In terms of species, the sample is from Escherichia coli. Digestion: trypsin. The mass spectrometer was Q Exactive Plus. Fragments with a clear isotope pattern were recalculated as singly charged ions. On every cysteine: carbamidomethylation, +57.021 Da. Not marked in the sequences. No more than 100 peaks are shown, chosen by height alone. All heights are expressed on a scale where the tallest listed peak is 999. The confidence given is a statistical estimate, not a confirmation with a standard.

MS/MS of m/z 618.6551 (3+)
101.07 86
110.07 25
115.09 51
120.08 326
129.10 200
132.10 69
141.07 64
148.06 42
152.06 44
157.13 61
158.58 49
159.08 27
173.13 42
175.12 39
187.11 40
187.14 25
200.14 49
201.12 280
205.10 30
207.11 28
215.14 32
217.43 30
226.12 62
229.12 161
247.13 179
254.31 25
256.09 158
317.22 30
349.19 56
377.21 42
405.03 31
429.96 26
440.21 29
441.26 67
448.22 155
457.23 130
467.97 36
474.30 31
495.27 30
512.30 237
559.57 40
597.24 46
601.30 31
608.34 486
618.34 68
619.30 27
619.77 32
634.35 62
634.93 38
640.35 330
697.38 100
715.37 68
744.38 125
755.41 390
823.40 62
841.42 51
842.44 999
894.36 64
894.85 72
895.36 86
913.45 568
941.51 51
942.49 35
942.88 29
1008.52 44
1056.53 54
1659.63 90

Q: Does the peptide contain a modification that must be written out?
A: Negative.

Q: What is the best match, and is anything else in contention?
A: NRGLAQGTDVSFGSFGLK
Est. probability: 99%

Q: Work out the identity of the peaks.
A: y_3 (317.22), y_6 (608.34), y_7 (755.41), y_8 (842.44), y_9 (941.51), y_10 (1056.53), b_4 (441.26), b_5 (512.30), b_6 (640.35), b_7 (697.38), b_7++ (349.19), b_9 (913.45), b_9++ (457.23), y_1-H2O (129.10), b_5-NH3 (495.27), b_9-H2O++ (448.22), internal GT-H2O (141.07), internal GT (159.08), internal VS (187.11), internal FG (205.10), Imm-Q (101.07), Imm-F (120.08)

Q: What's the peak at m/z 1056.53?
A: m/z 1056.53 is assigned as y_10, that is, the last 10 residues (DVSFGSFGLK), charge 1+.

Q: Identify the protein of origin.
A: Large ribosomal subunit protein uL16 (rplP, P0ADY9), residues 17 to 34.

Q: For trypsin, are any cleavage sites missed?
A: The chain stayed uncut after R2, which makes 1.